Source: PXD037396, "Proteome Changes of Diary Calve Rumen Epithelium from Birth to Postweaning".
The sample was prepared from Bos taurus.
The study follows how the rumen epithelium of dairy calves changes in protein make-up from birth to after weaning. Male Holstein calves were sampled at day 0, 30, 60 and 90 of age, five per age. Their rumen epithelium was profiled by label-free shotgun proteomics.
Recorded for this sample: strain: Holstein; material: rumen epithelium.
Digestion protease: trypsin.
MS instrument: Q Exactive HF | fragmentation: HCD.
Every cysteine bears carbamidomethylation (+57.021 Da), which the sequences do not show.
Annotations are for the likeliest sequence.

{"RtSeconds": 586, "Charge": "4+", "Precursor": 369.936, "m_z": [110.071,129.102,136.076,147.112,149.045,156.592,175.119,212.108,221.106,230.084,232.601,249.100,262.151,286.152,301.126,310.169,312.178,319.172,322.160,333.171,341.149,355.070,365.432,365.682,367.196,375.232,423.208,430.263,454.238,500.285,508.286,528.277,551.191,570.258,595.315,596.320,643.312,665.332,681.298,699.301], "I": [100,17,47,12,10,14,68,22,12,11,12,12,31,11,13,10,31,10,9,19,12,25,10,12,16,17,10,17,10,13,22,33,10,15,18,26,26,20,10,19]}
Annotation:
- y(1) +R, 175.119
- y(2) +H, 312.178
- y(2)^2+, 156.592
- y(4) +EE, 570.258
- y(5) +E, 699.301
- b(2) +ER, 286.152
- b(4) +LE, 528.277
- b(5) +H, 665.332
- b(5)^2+, 333.171
- b(7)^2+ +LE, 454.238
- y(3)-18, 423.208
- y(3)-18^2+, 212.108
- y(5)-18, 681.298
- y(5)-18^2+, 341.149
- a(4), 500.285
- parent-18^4+, 365.432
- parent-17^4+, 365.682
- imm(H), 110.071
Top hit: ERLEHLEEEHR
Posterior probability: 0.99
Theoretical neutral mass: 1475.7117 Da | Share of listed intensity explained: 53% | Bond coverage: 7 of 10 | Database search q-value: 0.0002 | Protein match: Plectin (PLEC, A0A3Q1MRS3) | Organism: Bos taurus | Measured neutral mass: 1475.715 Da | Stretches of unproven order: E1-R2, L3-E4